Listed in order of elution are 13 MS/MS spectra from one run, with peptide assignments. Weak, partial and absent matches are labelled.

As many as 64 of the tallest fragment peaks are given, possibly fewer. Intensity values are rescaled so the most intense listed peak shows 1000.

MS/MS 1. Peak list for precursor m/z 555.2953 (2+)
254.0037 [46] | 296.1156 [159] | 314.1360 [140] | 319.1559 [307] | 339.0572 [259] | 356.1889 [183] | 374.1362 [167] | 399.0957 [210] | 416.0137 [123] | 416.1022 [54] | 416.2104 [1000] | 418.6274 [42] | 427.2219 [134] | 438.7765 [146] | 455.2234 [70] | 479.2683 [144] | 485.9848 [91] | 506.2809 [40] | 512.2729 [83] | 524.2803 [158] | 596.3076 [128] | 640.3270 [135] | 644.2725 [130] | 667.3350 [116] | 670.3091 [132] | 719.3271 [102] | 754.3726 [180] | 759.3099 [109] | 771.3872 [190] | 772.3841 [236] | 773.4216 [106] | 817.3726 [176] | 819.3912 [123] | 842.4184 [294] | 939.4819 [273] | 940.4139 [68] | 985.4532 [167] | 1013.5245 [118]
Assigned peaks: y2 (319.1559), y3 (416.2104), y6 (771.3872), y8 (939.4819), y4-NH3 (512.2729), y5-NH3 (640.3270), y6-NH3 (754.3726), b8-H2O (773.4216), int(PANQI) (524.2803)
Rank 1: VAPANQIPD(+57.02)K 0.35

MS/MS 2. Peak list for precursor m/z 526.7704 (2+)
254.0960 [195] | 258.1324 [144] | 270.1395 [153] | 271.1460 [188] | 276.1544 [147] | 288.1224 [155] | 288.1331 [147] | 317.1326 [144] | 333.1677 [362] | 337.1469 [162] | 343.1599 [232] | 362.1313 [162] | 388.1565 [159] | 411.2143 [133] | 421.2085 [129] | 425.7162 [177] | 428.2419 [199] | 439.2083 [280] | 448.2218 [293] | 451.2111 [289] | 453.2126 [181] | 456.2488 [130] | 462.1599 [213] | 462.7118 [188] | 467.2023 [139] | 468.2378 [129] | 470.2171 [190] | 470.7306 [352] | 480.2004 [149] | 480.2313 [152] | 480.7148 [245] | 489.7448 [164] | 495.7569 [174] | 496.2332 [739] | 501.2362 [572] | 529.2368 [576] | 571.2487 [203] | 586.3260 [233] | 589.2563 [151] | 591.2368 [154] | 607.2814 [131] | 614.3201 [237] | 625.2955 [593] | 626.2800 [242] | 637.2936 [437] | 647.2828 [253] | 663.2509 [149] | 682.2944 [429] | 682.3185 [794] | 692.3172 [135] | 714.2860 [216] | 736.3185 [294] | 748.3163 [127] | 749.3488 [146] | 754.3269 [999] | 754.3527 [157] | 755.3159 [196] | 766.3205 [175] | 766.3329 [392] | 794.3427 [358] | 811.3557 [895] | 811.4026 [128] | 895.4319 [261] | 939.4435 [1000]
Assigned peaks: y2 (276.1544), y3 (439.2083), y4 (625.2955), y5 (754.3527), y6 (939.4435), b3 (428.2419), b4 (614.3201), y3-H2O (421.2085), y4-H2O (607.2814), y5-H2O (736.3185), b3-NH3 (411.2143), a4 (586.3260)
Rank 1: IK(+57.02)EWYEK 0.45 / IKE(+57.02)WYEK 0.15 / (+57.02)-IKEWYEK 0.10
The doubt is over which residue is modified.

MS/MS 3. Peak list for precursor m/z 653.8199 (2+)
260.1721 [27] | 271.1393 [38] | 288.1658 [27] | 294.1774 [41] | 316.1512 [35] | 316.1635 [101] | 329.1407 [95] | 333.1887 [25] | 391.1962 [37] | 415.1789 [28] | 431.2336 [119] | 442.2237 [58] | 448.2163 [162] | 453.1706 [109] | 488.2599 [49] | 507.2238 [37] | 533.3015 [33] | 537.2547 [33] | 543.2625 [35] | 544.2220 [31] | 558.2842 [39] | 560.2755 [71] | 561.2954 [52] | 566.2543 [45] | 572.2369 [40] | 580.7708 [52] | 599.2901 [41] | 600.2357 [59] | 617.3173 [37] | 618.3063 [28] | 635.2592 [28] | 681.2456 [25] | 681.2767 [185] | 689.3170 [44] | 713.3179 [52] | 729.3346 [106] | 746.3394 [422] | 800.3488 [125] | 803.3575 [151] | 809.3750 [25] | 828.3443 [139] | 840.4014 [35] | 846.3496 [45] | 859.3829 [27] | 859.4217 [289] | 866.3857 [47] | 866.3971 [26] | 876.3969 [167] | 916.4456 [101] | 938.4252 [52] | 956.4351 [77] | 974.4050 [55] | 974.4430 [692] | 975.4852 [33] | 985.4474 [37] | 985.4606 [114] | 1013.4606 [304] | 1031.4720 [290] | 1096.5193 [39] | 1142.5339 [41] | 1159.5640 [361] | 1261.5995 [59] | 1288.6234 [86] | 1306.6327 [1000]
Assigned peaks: y2 (294.1774), y3 (431.2336), y4 (560.2755), y5 (689.3170), y6 (746.3394), y7 (859.4217), y8 (974.4430), y9 (1159.5640), b2 (333.1887), b3 (448.2163), b4 (561.2954), b7 (876.3969), b8 (1013.4606), b8++ (507.2238), b9++ (580.7708), y8-H2O (956.4351), b2-NH3 (316.1635), b7-NH3 (859.3829), a4 (533.3015), a8 (985.4606), parent (1306.6327), int(DLGE) (415.1789), int(GEEH) (453.1706)
Rank 1: FK(+57.02)DLGEEHFK 0.70

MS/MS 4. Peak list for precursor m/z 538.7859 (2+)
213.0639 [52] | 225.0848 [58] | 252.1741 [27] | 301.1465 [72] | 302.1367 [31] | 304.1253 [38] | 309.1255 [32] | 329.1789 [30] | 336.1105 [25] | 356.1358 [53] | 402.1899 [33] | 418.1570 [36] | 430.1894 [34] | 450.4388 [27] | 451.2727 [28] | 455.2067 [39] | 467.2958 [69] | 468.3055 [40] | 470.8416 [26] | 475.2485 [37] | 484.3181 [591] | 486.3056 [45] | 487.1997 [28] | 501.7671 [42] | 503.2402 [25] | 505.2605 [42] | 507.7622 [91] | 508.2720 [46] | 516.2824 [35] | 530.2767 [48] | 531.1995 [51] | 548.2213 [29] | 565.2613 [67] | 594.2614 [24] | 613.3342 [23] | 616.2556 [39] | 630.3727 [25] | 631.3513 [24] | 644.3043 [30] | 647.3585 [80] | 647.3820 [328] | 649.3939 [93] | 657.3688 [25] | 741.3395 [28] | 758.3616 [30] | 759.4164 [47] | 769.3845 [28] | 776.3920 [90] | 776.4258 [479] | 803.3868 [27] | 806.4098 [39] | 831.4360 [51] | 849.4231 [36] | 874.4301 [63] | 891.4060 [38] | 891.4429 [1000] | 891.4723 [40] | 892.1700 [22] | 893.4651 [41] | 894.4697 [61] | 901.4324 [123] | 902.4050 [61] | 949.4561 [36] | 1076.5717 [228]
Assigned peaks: y4 (484.3181), y5 (647.3820), y6 (776.4258), y7 (891.4429), b2 (301.1465), b3 (430.1894), b6 (803.3868), b6++ (402.1899), y4-NH3 (467.2958), y7-NH3 (874.4301), parent-NH3++ (530.2767)
Rank 1: K(+57.02)DEYPLVR 0.50 / (+57.02)-KDEYPLVR 0.35
The doubt is over which residue is modified.

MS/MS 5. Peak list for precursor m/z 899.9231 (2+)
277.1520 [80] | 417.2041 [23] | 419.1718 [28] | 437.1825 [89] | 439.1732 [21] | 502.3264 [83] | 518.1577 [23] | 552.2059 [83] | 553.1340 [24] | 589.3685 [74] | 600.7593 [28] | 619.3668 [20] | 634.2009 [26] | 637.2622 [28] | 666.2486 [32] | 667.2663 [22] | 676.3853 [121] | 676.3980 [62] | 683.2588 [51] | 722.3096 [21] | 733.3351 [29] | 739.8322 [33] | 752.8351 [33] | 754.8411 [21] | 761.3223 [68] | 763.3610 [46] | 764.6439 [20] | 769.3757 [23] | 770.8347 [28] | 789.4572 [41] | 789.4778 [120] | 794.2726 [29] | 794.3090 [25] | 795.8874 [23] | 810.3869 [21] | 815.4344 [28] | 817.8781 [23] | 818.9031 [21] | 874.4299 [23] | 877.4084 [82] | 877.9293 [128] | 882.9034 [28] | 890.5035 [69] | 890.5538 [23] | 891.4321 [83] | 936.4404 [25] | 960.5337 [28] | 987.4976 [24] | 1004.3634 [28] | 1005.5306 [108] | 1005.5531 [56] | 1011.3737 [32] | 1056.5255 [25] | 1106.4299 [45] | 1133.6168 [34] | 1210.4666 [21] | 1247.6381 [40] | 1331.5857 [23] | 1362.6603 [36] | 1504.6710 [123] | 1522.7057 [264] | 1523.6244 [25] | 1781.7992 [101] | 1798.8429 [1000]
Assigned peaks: y3 (502.3264), y5 (676.3853), y6 (789.4778), y7 (890.5035), y8 (1005.5531), y9 (1133.6168), y10 (1247.6381), y11 (1362.6603), y12 (1522.7057), b2 (277.1520), b3 (437.1825), b4 (552.2059), b5 (666.2486), b6 (794.3090), y12-H2O (1504.6710), y12-H2O++ (752.8351), b3-H2O (419.1718), b9-NH3 (1106.4299), b12-H2O++ (761.3223), b13-H2O++ (817.8781), parent-NH3++ (891.4321), parent (1798.8429)
Rank 1: YIC(+57.02)DNQDTISSK(+114.03)LK 0.85

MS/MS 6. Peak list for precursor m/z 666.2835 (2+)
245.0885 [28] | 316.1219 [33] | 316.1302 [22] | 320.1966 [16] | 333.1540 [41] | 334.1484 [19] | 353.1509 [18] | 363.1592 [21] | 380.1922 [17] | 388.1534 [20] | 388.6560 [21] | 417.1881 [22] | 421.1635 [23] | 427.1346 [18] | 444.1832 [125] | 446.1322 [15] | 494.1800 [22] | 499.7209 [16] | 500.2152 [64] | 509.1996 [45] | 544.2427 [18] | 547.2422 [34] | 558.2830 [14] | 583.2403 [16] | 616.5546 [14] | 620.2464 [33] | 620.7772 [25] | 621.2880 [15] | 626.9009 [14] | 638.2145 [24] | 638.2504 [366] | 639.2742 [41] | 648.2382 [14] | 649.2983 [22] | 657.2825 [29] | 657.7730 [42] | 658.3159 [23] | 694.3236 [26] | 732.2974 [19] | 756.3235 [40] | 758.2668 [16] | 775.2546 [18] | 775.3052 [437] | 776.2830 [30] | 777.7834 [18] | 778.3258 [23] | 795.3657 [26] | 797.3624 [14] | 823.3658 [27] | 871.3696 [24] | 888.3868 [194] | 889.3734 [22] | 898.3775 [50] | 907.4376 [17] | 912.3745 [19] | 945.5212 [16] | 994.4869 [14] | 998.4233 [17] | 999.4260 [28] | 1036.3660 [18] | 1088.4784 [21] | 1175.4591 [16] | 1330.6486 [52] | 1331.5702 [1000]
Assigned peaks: y5 (638.2504), y6 (775.3052), y6++ (388.1534), y7 (888.3868), y8 (999.4260), y8++ (500.2152), b3 (333.1540), b4 (444.1832), b6 (694.3236), b7 (823.3658), y5-H2O (620.2464), y7-NH3 (871.3696), b2-NH3 (245.0885), b3-NH3 (316.1302), a7 (795.3657), parent-H2O++ (657.2825), parent-NH3++ (657.7730), parent (1331.5702), int(LHE) (380.1922), int(HEC(+57.02)) (427.1346)
Rank 1: FNAQ(-17.03)LHEC(+57.02)SSR 0.55 / FN(-17.03)AQLHEC(+57.02)SSR 0.15
The doubt is over which residue is modified.

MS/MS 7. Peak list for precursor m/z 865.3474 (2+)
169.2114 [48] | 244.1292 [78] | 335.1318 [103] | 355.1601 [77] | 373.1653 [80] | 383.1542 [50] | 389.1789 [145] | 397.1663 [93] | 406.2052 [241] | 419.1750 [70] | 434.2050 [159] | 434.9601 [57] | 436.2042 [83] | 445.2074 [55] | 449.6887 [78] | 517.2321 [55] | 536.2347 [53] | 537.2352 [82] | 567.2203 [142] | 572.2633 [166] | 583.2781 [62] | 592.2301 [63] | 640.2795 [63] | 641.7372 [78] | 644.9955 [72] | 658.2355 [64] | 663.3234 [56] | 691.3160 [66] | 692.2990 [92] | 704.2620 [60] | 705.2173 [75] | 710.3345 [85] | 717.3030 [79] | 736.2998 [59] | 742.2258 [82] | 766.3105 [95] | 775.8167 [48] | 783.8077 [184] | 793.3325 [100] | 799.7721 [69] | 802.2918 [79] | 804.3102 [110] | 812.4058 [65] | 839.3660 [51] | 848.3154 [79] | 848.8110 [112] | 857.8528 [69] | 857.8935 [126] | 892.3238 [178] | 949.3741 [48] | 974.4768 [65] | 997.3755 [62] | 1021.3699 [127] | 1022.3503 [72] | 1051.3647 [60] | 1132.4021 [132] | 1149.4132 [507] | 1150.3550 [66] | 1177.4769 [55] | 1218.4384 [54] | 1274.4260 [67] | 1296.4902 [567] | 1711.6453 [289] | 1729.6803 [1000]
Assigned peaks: y2 (244.1292), y3 (373.1653), y5 (572.2633), y7 (892.3238), y8 (1021.3699), y9 (1149.4132), y10 (1296.4902), y13++ (783.8077), b3 (335.1318), b4 (434.2050), y3-H2O (355.1601), y9-NH3 (1132.4021), b6-H2O (691.3160), b6-NH3 (692.2990), a4 (406.2052), parent (1729.6803)
Rank 1: YNGVFQEC(+57.02)C(+57.02)QAED(-18.01)K 0.80 / YNGVFQEC(+57.02)C(+57.02)QAE(-18.01)DK 0.10
The doubt is over which residue is modified.

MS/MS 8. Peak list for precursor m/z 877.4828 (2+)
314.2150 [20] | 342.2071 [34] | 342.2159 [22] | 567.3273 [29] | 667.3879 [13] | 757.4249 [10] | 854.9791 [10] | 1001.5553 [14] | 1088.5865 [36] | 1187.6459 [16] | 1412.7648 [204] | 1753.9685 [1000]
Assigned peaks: y9 (1001.5553), y10 (1088.5865), y11 (1187.6459), y13 (1412.7648)
Rank 1: K(+114.03)VPQVSTPTLVEVSR 0.40

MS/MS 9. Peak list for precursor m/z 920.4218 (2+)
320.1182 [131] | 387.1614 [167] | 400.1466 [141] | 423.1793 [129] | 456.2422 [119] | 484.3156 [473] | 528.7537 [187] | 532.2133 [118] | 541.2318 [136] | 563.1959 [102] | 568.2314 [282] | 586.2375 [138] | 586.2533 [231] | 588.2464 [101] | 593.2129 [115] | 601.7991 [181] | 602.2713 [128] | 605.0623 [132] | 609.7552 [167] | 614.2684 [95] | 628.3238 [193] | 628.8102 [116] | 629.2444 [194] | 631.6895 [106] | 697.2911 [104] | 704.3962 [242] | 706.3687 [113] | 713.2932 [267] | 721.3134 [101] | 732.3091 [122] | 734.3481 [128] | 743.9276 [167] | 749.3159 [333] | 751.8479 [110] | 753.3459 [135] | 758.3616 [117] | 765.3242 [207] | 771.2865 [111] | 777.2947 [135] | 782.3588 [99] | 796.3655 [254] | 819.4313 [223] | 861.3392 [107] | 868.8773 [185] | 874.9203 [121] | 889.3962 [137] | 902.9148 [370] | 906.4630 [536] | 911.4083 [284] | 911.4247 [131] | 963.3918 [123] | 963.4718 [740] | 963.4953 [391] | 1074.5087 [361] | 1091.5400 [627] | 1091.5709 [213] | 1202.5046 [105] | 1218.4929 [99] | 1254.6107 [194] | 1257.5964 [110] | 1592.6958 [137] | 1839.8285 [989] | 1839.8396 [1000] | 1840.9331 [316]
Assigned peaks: y4 (484.3156), y6 (819.4313), y7 (906.4630), y8 (963.4953), y9 (1091.5400), y10 (1254.6107), y13++ (796.3655), b4 (423.1793), b5 (586.2533), b6 (749.3159), y9-NH3 (1074.5087), b5-H2O (568.2314), a6 (721.3134), parent-H2O++ (911.4247), parent (1839.8396)
Rank 1: TFSSYYQGSD(+57.02)YPLVR 0.50

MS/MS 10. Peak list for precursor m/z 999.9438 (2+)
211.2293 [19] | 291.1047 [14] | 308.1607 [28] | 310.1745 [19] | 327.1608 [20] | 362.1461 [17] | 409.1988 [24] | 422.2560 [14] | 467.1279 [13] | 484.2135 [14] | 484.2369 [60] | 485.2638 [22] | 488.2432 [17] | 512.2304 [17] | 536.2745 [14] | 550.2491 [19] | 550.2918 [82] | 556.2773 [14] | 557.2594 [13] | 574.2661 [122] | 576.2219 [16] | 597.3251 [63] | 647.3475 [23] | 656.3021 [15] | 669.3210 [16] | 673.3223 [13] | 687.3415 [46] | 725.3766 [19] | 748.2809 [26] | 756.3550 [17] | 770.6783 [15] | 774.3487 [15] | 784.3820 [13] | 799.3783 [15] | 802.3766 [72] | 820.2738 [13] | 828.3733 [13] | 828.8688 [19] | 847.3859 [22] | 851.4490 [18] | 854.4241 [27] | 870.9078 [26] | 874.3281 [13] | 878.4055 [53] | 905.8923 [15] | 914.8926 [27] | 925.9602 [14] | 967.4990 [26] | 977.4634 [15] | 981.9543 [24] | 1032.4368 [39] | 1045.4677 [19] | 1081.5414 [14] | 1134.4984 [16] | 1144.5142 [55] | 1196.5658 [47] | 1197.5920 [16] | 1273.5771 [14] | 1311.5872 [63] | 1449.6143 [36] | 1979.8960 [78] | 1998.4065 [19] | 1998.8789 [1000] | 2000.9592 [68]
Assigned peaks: no ion series assigned
Rank 1: unknown

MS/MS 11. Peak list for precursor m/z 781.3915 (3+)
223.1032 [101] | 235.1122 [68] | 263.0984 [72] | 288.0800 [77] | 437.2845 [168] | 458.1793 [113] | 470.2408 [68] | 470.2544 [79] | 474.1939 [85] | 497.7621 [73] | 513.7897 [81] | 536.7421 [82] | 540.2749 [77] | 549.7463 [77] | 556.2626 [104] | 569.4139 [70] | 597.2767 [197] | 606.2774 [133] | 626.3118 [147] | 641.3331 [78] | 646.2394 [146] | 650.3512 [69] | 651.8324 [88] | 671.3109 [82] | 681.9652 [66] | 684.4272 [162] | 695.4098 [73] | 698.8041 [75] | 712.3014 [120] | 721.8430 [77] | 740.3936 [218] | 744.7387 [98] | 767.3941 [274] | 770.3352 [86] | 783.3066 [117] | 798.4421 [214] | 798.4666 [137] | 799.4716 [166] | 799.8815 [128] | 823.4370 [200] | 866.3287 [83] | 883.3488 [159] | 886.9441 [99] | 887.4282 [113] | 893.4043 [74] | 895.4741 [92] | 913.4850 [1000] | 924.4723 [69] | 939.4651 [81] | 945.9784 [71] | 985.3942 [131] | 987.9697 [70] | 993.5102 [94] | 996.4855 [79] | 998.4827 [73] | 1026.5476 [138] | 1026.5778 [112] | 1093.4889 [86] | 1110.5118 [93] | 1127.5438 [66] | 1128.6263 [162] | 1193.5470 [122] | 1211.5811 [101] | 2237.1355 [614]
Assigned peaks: b8 (913.4850), b9 (1026.5778), b9++ (513.7897), b17++ (998.4827), y9-NH3++ (549.7463), b8-H2O (895.4741)
Rank 1: AMARLQELLTVSEHWDDKAK via the M+1 peak 0.25

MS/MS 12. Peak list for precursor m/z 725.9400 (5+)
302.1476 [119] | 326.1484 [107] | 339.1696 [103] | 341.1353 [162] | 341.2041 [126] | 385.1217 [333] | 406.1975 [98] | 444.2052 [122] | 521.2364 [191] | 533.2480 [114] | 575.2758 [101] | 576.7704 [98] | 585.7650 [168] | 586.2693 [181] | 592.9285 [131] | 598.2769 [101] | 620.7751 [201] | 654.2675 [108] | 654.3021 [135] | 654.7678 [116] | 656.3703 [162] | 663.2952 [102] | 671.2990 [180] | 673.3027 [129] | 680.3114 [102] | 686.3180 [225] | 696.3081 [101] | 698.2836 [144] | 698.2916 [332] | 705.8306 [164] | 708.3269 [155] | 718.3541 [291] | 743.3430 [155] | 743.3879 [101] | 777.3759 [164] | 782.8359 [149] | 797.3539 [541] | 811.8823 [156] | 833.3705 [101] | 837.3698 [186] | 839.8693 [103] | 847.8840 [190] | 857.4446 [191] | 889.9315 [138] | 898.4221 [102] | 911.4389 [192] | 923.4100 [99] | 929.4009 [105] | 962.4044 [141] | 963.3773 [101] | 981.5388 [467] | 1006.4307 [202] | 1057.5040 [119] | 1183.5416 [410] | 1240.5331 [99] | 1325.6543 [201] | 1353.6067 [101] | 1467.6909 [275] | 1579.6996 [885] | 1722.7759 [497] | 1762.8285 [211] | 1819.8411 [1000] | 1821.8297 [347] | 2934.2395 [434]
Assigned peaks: y4 (521.2364), y14 (1722.7759), y15 (1819.8411), b3 (385.1217), b6 (698.2916), b7 (797.3539), b11 (1240.5331), b11++ (620.7751), b14 (1579.6996), b19++ (1057.5040), int(EKDA) (444.2052)
Rank 1: SHC(+57.02)IAEVEKDAIPENLPPLTADFAEDK(+114.03)DVC(+57.02)K 0.20 / SHC(+57.02)IAEVEKDAIPENLPPLTADFAEDKDVC(+57.02)K(+114.03) 0.15
The doubt is over which residue is modified.

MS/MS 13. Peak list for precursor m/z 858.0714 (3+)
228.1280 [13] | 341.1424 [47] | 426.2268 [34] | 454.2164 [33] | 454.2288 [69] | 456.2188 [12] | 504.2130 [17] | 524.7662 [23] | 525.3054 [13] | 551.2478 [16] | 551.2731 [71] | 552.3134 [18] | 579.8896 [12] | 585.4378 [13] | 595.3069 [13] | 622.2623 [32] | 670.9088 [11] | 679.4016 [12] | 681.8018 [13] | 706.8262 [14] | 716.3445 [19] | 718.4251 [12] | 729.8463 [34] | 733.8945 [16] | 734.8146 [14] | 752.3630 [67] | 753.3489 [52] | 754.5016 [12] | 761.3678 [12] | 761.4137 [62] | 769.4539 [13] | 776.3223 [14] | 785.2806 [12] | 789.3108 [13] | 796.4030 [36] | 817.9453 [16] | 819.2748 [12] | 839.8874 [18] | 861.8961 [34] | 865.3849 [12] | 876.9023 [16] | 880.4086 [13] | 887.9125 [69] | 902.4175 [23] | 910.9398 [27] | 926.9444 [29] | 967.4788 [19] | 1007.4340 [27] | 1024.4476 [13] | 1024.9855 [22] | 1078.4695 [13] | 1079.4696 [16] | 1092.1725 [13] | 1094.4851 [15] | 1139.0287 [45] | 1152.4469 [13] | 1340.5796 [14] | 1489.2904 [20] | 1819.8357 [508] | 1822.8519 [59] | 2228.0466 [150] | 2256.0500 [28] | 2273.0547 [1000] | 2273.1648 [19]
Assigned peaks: y7 (1007.4340), y8 (1078.4695), y14++ (861.8961), y15 (1819.8357), y19 (2273.0547), y19-NH3 (2256.0500), int(PEN) (341.1424), int(IPEN) (454.2288), int(PPLTAD) (595.3069), y8 isotope (1079.4696)
Rank 1: DAIPENLPPLTADFAEDKDVC(+57.02)K(+114.03) 0.35

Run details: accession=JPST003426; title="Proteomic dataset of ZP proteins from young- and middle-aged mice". The sample originates from Mus musculus. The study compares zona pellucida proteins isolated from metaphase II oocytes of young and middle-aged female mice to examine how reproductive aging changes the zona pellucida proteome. Enzyme used for proteolysis: trypsin.